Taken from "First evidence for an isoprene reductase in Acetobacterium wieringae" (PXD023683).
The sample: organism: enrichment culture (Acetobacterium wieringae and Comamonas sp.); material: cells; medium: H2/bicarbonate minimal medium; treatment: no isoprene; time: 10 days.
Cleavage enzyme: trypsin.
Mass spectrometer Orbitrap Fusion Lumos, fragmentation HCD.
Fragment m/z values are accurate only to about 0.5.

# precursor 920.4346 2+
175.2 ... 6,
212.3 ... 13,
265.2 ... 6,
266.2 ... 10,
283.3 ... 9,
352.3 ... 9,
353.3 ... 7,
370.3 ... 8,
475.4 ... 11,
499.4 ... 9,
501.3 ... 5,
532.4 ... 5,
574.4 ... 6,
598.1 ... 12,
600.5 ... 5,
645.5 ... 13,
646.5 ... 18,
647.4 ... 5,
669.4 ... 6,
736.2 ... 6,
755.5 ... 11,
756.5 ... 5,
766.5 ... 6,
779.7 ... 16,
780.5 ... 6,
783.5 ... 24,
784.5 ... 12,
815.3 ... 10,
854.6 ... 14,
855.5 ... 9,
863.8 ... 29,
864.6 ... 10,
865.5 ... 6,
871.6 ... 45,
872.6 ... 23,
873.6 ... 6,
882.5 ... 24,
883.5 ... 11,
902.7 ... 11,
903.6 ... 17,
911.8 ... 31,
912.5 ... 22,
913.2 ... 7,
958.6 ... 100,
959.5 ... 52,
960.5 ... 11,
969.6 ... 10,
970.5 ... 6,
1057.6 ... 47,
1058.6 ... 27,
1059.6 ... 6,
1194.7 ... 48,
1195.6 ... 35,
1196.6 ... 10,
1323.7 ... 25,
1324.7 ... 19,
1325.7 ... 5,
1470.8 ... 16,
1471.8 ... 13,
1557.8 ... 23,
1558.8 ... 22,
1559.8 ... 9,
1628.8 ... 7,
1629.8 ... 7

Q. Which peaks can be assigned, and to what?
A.
958.6 → y9
959.5 → y9 isotope
1194.7 → y11
1057.6 → y10
871.6 → y8
911.8 → prec-H2O 2+
863.8 → y16 2+
1058.6 → y10 isotope
1323.7 → y12
882.5 → b8
783.5 → b7
872.6 → y8 isotope
1557.8 → y14
1558.8 → y14 isotope
1324.7 → y12 isotope
646.5 → b6
779.7 → y14 2+
1470.8 → y13
1471.8 → y13 isotope
212.3 → b2
645.5 → y6
784.5 → b7 isotope
598.1 → y11 2+
883.5 → b8 isotope
475.4 → y4
755.5 → a7
815.3 → y15 2+
969.6 → b9
266.2 → b3-NH3
499.4 → b5-H2O
283.3 → b3
352.3 → b4-H2O
370.3 → b4
1628.8 → y15
1629.8 → y15 isotope
766.5 → b7-NH3
970.5 → b9 isotope
265.2 → b3-H2O
175.2 → y1
574.4 → y5
736.2 → y13 2+
647.4 → b6 isotope

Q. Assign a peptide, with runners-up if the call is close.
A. NPASFEHVSPEAVGNER
Reliability: 99%